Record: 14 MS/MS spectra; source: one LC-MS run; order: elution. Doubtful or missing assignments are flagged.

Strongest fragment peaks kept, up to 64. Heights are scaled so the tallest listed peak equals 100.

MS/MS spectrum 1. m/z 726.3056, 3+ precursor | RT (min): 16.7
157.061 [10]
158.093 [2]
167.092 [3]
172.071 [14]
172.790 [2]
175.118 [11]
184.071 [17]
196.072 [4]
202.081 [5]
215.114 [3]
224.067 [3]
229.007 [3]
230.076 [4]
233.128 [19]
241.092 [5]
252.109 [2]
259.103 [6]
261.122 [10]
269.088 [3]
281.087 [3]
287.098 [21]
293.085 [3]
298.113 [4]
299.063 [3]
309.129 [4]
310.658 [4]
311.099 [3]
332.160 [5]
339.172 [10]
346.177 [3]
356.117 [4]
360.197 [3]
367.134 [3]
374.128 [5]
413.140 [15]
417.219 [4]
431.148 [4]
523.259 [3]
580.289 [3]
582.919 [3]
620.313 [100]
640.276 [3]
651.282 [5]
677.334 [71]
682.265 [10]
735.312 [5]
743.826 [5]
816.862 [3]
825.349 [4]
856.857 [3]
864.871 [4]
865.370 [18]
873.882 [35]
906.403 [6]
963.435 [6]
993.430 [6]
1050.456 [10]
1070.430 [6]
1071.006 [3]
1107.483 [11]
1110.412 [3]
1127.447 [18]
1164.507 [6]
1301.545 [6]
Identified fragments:
* 175.118 = y1
* 360.197 = y3
* 523.259 = y4
* 620.313 = y5
* 310.658 = y5^2+
* 906.403 = y8
* 963.435 = y9
* 1050.456 = y10
* 1164.507 = y11
* 1301.545 = y12
* 651.282 = y12^2+
* 743.826 = y14^2+
* 825.349 = y15^2+
* 873.882 = y16^2+
* 202.081 = b3
* 259.103 = b4
* 431.148 = b6
* 1127.447 = b12
* 158.093 = y1-NH3
* 735.312 = y14-NH3^2+
* 864.871 = y16-H2O^2+
* 865.370 = y16-NH3^2+
* 184.071 = b3-H2O
* 241.092 = b4-H2O
* 298.113 = b5-H2O
* 413.140 = b6-H2O
* 1110.412 = b12-NH3
* 172.071 = internal GGG
* 230.076 = internal GD(cam)
* 233.128 = internal PY-CO
* 252.109 = internal NH
* 261.122 = internal PY
* 287.098 = internal GGD(cam)
* 332.160 = internal PYA
Top hit: GSGGGDPYANHNSGGGD(cam)PYANR (weak, 55%); GSGGGDPYANH(cam)NSGGGDPYANR (very weak, 10%); none of these (very weak, 35%)

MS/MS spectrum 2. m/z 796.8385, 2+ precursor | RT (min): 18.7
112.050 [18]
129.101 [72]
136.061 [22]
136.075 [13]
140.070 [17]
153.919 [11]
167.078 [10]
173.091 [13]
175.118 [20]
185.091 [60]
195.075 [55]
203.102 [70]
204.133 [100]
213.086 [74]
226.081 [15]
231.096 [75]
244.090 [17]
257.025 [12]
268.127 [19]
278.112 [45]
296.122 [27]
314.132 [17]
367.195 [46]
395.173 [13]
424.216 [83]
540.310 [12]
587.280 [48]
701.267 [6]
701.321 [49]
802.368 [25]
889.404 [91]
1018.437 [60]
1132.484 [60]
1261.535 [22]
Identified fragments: none made
Top hit: no confident match

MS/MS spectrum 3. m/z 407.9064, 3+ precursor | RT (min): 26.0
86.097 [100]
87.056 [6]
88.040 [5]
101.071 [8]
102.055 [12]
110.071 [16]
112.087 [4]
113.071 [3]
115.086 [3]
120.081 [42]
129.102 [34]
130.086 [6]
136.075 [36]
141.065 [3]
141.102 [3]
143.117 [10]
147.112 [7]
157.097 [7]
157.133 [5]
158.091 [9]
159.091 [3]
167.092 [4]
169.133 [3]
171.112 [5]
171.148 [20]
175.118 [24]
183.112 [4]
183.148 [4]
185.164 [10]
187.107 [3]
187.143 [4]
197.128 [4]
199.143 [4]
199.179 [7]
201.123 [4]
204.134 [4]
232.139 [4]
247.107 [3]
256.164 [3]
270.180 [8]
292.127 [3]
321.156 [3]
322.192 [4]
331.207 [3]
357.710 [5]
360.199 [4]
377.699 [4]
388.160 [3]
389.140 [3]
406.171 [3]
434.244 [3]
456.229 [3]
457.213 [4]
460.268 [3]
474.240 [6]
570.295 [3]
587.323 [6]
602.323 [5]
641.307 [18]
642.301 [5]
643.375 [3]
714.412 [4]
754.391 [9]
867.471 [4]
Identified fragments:
* 175.118 = y1
* 456.229 = y3
* 641.307 = y5
* 321.156 = y5^2+
* 754.391 = y6
* 377.699 = y6^2+
* 867.471 = y7
* 434.244 = y7^2+
* 199.143 = b2
* 256.164 = b3
* 158.091 = y1-NH3
* 171.148 = a2
* 270.180 = internal GVL
* 86.097 = imm. L/I
* 101.071 = imm. Q
* 110.071 = imm. H
* 112.087 = imm. R-NH3
Top hit: VVGVLLGQSH(cam)R (moderate, 70%); none of these (very weak, 30%)

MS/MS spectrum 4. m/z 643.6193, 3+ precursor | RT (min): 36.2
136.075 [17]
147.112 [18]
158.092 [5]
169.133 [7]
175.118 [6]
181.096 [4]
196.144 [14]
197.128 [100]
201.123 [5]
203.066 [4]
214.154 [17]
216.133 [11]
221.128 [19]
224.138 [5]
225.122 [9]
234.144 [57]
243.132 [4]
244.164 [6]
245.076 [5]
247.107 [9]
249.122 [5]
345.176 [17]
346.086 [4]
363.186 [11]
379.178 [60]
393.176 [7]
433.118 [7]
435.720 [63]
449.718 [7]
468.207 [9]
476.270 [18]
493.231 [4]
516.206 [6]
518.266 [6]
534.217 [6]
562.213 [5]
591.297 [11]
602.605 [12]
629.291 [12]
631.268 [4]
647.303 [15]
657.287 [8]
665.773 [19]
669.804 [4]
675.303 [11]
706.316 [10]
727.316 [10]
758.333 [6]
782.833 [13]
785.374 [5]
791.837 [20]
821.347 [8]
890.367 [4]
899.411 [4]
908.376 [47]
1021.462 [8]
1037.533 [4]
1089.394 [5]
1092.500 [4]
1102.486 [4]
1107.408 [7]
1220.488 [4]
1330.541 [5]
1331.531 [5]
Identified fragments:
* 147.112 = y1
* 234.144 = y2
* 363.186 = y3
* 476.270 = y4
* 591.297 = y5
* 706.316 = y6
* 821.347 = y7
* 1092.500 = y10
* 908.376 = b7
* 1021.462 = b8
* 216.133 = y2-H2O
* 345.176 = y3-H2O
* 224.138 = b2-H2O
* 225.122 = b2-NH3
* 468.207 = b4-H2O
* 631.268 = b5-H2O
* 890.367 = b7-H2O
* 214.154 = a2
* 346.086 = internal DDD
* 433.118 = internal SDDD
* 136.075 = imm. Y
Top hit: QIEDYM(cam)ALSDDDLESK (moderate, 75%); none of these (very weak, 25%)

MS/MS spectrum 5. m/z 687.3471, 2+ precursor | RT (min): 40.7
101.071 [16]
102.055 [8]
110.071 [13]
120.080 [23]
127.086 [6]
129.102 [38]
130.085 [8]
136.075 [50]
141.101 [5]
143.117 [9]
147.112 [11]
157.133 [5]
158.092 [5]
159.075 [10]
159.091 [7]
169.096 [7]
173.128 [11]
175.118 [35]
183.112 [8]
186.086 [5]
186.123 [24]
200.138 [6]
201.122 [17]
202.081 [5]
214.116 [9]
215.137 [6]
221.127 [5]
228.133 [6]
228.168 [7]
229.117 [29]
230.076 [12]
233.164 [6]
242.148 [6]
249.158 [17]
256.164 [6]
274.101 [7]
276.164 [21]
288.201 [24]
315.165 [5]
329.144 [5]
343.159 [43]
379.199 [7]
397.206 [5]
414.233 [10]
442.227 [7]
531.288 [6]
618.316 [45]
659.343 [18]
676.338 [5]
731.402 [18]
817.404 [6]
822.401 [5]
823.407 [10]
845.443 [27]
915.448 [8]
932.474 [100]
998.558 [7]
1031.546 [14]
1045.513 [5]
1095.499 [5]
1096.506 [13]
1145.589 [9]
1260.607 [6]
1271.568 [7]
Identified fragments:
* 175.118 = y1
* 288.201 = y2
* 531.288 = y4
* 618.316 = y5
* 731.402 = y6
* 845.443 = y7
* 932.474 = y8
* 1031.546 = y9
* 1145.589 = y10
* 1260.607 = y11
* 229.117 = b2
* 343.159 = b3
* 442.227 = b4
* 158.092 = y1-NH3
* 915.448 = y8-NH3
* 201.122 = a2
* 315.165 = a3
* 414.233 = a4
* 186.123 = internal NV-CO
* 200.138 = internal NI-CO
* 202.081 = internal SN
* 214.116 = internal NV
* 228.133 = internal NI
* 230.076 = internal DN
* 329.144 = internal DNV
* 102.055 = imm. E
Top hit: LDNVSNISNELR (strong, 90%)
Mass error: -10.9 ppm; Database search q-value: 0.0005; Protein match: V-SNARE coiled-coil homology domain-containing protein (PTTT1_LOCUS5836, A0A8J9S0B3); Protein positions: 65-76

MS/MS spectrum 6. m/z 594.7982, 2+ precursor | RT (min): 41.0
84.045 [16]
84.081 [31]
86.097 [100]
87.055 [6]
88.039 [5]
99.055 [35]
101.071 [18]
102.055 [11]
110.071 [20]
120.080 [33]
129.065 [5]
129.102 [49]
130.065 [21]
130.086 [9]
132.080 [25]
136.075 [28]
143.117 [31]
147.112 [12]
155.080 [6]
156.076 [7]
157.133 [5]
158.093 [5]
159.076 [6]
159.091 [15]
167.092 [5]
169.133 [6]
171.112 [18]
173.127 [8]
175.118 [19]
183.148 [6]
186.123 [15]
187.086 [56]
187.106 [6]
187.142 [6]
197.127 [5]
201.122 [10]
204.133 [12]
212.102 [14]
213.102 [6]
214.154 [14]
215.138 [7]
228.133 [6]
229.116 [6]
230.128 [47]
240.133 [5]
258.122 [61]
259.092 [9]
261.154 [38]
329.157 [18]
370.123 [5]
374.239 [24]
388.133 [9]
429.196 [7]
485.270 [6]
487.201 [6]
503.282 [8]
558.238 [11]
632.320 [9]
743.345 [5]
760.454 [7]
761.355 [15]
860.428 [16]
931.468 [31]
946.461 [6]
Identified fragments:
* 147.112 = y1
* 204.133 = y2
* 503.282 = y4
* 632.320 = y5
* 761.355 = y6
* 860.428 = y7
* 931.468 = y8
* 258.122 = b2
* 329.157 = b3
* 129.102 = y1-H2O
* 130.086 = y1-NH3
* 186.123 = y2-H2O
* 187.106 = y2-NH3
* 485.270 = y4-H2O
* 743.345 = y6-H2O
* 230.128 = a2
* 429.196 = internal EE(cam)I
* 558.238 = internal EEE(cam)I
* 84.045 = imm. E-H2O
* 84.081 = imm. K-NH3
* 86.097 = imm. L/I
* 102.055 = imm. E
* 159.091 = imm. W
Top hit: AWAVEEE(cam)IGK (very weak, 35%); none of these (moderate, 65%)

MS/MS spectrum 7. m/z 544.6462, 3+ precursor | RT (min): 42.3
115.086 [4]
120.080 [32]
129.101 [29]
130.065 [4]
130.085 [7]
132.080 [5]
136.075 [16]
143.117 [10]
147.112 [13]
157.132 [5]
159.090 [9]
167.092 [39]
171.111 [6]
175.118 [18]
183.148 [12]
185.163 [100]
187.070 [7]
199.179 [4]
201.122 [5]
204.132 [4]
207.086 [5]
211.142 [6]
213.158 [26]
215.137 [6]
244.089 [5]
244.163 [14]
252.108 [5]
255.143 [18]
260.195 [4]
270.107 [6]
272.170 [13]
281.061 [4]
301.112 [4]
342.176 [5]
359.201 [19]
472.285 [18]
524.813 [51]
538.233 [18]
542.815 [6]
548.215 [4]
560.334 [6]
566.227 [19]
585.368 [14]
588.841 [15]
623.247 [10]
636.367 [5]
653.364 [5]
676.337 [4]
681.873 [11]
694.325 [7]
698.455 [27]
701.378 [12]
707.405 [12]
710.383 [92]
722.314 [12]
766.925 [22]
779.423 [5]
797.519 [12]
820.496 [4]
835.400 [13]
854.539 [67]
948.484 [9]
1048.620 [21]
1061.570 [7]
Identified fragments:
* 175.118 = y1
* 272.170 = y2
* 359.201 = y3
* 472.285 = y4
* 585.368 = y5
* 698.455 = y6
* 797.519 = y7
* 854.539 = y8
* 1048.620 = y9
* 524.813 = y9^2+
* 560.334 = y10^2+
* 588.841 = y11^2+
* 653.364 = y12^2+
* 681.873 = y13^2+
* 710.383 = y14^2+
* 766.925 = y15^2+
* 213.158 = b2
* 835.400 = b9
* 255.143 = y2-NH3
* 342.176 = y3-NH3
* 701.378 = y14-H2O^2+
* 185.163 = a2
* 143.117 = internal LG-CO
* 171.111 = internal LG
* 187.070 = internal GE
* 201.122 = internal LS
* 244.089 = internal GGE
* 252.108 = internal H(cam)G
* 301.112 = internal GGEG
Top hit: VLGGEGAH(cam)GVLILSPR (strong, 90%)
Mass error: +0.8 ppm; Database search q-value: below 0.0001; Protein match: phosphoserine transaminase (PTTT1_LOCUS269, A0A8J9WZU8); Protein positions: 189-204

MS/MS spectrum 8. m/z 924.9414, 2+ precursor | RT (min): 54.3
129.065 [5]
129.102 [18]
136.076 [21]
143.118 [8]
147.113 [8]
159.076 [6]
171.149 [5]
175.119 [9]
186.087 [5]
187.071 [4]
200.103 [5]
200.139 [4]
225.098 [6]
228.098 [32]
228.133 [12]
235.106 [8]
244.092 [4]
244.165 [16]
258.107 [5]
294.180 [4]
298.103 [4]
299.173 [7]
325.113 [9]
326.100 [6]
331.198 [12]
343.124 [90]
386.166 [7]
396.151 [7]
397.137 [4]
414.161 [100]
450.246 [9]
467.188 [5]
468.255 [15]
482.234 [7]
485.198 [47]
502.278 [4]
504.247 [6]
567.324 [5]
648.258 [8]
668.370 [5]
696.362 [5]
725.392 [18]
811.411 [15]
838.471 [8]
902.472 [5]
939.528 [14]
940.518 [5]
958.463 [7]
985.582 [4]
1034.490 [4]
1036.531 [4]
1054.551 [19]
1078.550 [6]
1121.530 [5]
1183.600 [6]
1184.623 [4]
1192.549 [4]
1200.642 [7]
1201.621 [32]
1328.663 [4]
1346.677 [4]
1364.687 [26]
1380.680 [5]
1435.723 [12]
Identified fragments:
* 147.113 = y1
* 244.165 = y2
* 331.198 = y3
* 468.255 = y4
* 567.324 = y5
* 668.370 = y6
* 725.392 = y7
* 838.471 = y8
* 939.528 = y9
* 1054.551 = y10
* 1201.621 = y11
* 1364.687 = y12
* 1435.723 = y13
* 228.098 = b2
* 343.124 = b3
* 414.161 = b4
* 485.198 = b5
* 648.258 = b6
* 129.102 = y1-H2O
* 450.246 = y4-H2O
* 1036.531 = y10-H2O
* 1183.600 = y11-H2O
* 1346.677 = y12-H2O
* 325.113 = b3-H2O
* 326.100 = b3-NH3
* 396.151 = b4-H2O
* 397.137 = b4-NH3
* 467.188 = b5-H2O
* 200.103 = a2
* 386.166 = a4
* 159.076 = internal GT
* 187.071 = internal DA
* 225.098 = internal HS
* 235.106 = internal AY
* 244.092 = internal QD
* 258.107 = internal DAA
* 136.076 = imm. Y
Top hit: (fo)-AQDAAYFDTLGTVHSPK (strong, 85%); none of these (very weak, 15%)
Mass error: -0.4 ppm; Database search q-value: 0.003

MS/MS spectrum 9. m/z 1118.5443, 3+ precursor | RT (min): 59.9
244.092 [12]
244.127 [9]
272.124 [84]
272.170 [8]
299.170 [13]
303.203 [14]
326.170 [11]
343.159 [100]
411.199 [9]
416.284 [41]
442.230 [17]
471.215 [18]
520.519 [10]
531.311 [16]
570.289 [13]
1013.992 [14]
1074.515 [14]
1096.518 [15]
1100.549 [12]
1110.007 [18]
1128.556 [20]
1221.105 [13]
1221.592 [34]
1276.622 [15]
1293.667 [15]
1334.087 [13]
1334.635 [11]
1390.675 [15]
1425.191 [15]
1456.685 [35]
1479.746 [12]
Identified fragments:
* 303.203 = y3
* 416.284 = y4
* 531.311 = y5
* 1293.667 = y12
* 1479.746 = y14
* 1013.992 = y20^2+
* 1128.556 = y22^2+
* 1221.592 = y23^2+
* 1456.685 = y28^2+
* 272.124 = b3
* 343.159 = b4
* 442.230 = b5
* 570.289 = b7
* 1276.622 = y12-NH3
* 244.127 = a3
* 244.092 = internal QD
* 299.170 = internal AVGA
Top hit: GDVAVGAQDVWTQGNGAFTGETSAN(deam)M(ox)LKDLGVK (moderate, 80%); GDVAVGAQDVWTQGN(deam)GAFTGETSANM(ox)LKDLGVK (very weak, 5%)
Protein match: Triosephosphate isomerase/glyceraldehyde-3-phosphate dehydrogenase (TPI-GapC3, Q9LE93); Protein positions: 82-114

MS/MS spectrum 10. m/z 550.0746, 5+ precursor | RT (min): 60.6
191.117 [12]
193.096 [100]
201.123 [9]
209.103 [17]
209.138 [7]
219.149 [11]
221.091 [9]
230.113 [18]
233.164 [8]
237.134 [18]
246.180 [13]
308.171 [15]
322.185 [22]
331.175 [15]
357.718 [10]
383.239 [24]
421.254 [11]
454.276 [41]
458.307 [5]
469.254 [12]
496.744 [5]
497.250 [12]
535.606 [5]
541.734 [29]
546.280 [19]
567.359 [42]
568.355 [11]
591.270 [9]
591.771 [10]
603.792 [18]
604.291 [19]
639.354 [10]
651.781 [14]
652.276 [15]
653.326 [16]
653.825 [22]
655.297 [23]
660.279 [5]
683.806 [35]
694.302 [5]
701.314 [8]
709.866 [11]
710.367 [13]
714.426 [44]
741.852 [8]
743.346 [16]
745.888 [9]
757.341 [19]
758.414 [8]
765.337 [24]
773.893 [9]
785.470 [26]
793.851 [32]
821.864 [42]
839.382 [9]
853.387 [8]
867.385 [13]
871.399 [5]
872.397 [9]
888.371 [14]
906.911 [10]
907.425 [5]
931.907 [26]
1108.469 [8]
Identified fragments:
* 246.180 = y2
* 383.239 = y3
* 454.276 = y4
* 567.359 = y5
* 714.426 = y6
* 357.718 = y6^2+
* 785.470 = y7
* 221.091 = b2
* 765.337 = b6
* 1108.469 = b9
* 651.781 = b10^2+
* 701.314 = b11^2+
* 793.851 = b13^2+
* 867.385 = b14^2+
* 931.907 = b15^2+
* 193.096 = a2
* 209.103 = internal AH
* 209.138 = internal HV-CO
* 237.134 = internal HV
* 308.171 = internal AHV
* 322.185 = internal LAH
* 421.254 = internal LAHV
* 469.254 = internal FLAH
Top hit: GYC(cam)DRIDVEH(cam)VQGFEVAFLAHVK (weak, 60%); GYC(cam)D(cam)RIDVEHVQGFEVAFLAHVK (very weak, 5%); none of these (very weak, 35%)

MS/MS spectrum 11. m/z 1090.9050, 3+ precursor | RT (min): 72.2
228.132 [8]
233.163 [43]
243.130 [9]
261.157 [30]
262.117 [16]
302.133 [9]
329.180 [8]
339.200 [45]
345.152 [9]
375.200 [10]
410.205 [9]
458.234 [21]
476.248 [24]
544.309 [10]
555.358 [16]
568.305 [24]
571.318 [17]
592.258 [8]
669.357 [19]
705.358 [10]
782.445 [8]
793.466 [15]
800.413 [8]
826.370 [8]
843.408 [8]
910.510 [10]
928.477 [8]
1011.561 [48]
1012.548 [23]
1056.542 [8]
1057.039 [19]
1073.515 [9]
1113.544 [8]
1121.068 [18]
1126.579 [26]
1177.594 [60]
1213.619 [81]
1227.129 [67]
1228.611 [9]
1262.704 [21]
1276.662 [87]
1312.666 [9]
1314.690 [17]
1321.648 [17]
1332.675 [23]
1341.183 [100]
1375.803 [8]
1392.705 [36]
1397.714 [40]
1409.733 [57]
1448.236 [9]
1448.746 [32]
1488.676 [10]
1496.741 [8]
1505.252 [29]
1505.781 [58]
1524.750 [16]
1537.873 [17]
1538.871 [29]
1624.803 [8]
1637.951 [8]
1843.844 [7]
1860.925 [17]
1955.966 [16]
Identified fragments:
* 669.357 = y5
* 782.445 = y6
* 910.510 = y7
* 1011.561 = y8
* 1126.579 = y9
* 1213.619 = y10
* 1312.666 = y11
* 1409.733 = y12
* 705.358 = y12^2+
* 1624.803 = y14
* 1955.966 = y17
* 1056.542 = y18^2+
* 1177.594 = y20^2+
* 1227.129 = y21^2+
* 1276.662 = y22^2+
* 1341.183 = y23^2+
* 1397.714 = y24^2+
* 1448.236 = y25^2+
* 1505.252 = y26^2+
* 261.157 = b2
* 375.200 = b3
* 476.248 = b4
* 1314.690 = b11
* 1860.925 = b16
* 1392.705 = y12-NH3
* 1505.781 = y13-H2O
* 1332.675 = y23-NH3^2+
* 1496.741 = y26-NH3^2+
* 458.234 = b4-H2O
* 571.318 = b5-H2O
* 800.413 = b7-NH3
* 1012.548 = b9-H2O
* 1121.068 = b20-H2O^2+
* 233.163 = a2
* 243.130 = internal LE
* 262.117 = internal FN
* 302.133 = internal VSD
* 329.180 = internal NTL
* 1057.039 = y18^2+ isotope
* 1448.746 = y25^2+ isotope
Top hit: LFNTLEVVNQRPAYTNPVSDTQIFYALR via the M+1 peak (very strong, 99%)
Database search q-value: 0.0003; Protein match: Myosin B (C6JVY4); Protein positions: 1549-1576

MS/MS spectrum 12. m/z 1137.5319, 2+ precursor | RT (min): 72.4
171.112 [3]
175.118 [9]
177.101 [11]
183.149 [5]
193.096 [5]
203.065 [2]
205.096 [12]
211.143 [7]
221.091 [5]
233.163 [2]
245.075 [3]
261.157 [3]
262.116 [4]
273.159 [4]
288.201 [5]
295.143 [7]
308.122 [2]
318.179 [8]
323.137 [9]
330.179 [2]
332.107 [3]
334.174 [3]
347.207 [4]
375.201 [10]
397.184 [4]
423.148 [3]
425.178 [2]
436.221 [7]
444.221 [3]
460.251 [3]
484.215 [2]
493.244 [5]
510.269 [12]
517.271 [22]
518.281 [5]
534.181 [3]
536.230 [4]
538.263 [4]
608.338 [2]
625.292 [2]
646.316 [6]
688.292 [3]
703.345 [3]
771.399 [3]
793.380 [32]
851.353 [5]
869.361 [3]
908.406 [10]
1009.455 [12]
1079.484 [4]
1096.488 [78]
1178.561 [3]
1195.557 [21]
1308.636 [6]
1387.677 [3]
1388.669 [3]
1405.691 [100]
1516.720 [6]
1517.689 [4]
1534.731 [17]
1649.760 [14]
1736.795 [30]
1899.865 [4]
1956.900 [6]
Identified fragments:
* 175.118 = y1
* 288.201 = y2
* 460.251 = y3
* 517.271 = y4
* 646.316 = y5
* 793.380 = y6
* 908.406 = y7
* 1009.455 = y8
* 1096.488 = y9
* 1195.557 = y10
* 1308.636 = y11
* 1405.691 = y12
* 703.345 = y12^2+
* 1534.731 = y13
* 1649.760 = y14
* 1736.795 = y15
* 1899.865 = y16
* 205.096 = b2
* 318.179 = b3
* 375.201 = b4
* 538.263 = b5
* 625.292 = b6
* 869.361 = b8
* 1178.561 = b11
* 1387.677 = y12-H2O
* 1388.669 = y12-NH3
* 1516.720 = y13-H2O
* 851.353 = b8-H2O
* 177.101 = a2
* 347.207 = a4
* 510.269 = a5
* 171.112 = internal LG
* 183.149 = internal PL-CO
* 193.096 = internal GY-CO
* 203.065 = internal SD
* 211.143 = internal PL
* 221.091 = internal GY
* 233.163 = internal FL-CO
* 245.075 = internal DE
* 261.157 = internal FL
* 308.122 = internal GYS
* 332.107 = internal SDE
* 334.174 = internal LGY
* 423.148 = internal GYSD
Top hit: GFLGYSDEPLVSTDFEGD(cam)LR (strong, 90%)
Mass error: +0.2 ppm; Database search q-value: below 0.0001; Protein match: Glyceraldehyde-3-phosphate dehydrogenase (GapC1, Q9M7R4); Protein positions: 311-330

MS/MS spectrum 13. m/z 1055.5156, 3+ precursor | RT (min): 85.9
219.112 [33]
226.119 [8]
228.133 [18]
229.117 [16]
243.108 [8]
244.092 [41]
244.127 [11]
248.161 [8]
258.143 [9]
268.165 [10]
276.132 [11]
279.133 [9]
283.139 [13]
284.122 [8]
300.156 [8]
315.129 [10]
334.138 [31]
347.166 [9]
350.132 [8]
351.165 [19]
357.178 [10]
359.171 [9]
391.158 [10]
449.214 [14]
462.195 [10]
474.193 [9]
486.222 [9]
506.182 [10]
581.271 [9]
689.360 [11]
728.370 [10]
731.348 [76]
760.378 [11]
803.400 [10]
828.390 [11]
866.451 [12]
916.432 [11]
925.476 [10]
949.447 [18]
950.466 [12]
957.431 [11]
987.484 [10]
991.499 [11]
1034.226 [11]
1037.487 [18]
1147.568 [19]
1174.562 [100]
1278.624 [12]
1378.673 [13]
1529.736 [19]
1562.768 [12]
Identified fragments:
* 449.214 = y4
* 731.348 = y7
* 949.447 = y9
* 1174.562 = y11
* 1529.736 = y14
* 219.112 = b2
* 334.138 = b3
* 462.195 = b4
* 283.139 = internal PGQ
* 315.129 = internal ADQ
* 350.132 = internal DFS
* 391.158 = internal DQF
* 506.182 = internal DQFD
Top hit: FADQFDFSVYLTSLAFHPQAFPGQC(cam)AAK via the M+1 peak (strong, 90%)
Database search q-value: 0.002; Protein match: DSBA-like thioredoxin domain-containing protein (PTTT1_LOCUS28560, A0A8J9S989); Protein positions: 31-58

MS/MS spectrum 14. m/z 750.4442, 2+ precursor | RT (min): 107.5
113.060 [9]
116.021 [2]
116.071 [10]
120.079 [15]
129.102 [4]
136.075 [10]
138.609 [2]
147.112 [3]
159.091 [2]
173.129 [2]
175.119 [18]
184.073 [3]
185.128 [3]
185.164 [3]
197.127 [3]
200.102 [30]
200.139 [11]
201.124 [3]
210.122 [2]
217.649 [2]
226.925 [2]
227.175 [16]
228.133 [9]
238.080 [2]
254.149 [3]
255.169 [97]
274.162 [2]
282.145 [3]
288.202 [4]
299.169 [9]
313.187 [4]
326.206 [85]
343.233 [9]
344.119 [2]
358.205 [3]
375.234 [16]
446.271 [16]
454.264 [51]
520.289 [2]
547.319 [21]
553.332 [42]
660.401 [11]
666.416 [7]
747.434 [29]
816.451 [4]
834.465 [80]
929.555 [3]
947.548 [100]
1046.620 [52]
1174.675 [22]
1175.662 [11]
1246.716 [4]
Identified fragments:
* 175.119 = y1
* 288.202 = y2
* 375.234 = y3
* 446.271 = y4
* 547.319 = y5
* 660.401 = y6
* 747.434 = y7
* 834.465 = y8
* 947.548 = y9
* 1046.620 = y10
* 1174.675 = y11
* 255.169 = b2
* 326.206 = b3
* 454.264 = b4
* 553.332 = b5
* 666.416 = b6
* 358.205 = y3-NH3
* 816.451 = y8-H2O
* 227.175 = a2
* 173.129 = internal IS-CO
* 185.128 = internal IA
* 200.102 = internal AQ
* 200.139 = internal QV-CO
* 201.124 = internal IS
* 228.133 = internal QV
* 299.169 = internal AQV
* 313.187 = internal IAQ
Top hit: (fo)-LIAQVISSLTASLR (strong, 90%)
Mass error: +1.3 ppm; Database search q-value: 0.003; Protein match: Tubulin alpha chain (Q5G916); Protein positions: 230-243

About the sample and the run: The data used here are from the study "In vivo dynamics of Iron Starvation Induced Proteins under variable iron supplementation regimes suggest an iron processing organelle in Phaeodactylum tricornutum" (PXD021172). This sample is of Phaeodactylum tricornutum origin. Recorded for this sample: material: cells. Proteins were proteolysed with trypsin. What were the spectra measured on? Q Exactive Plus.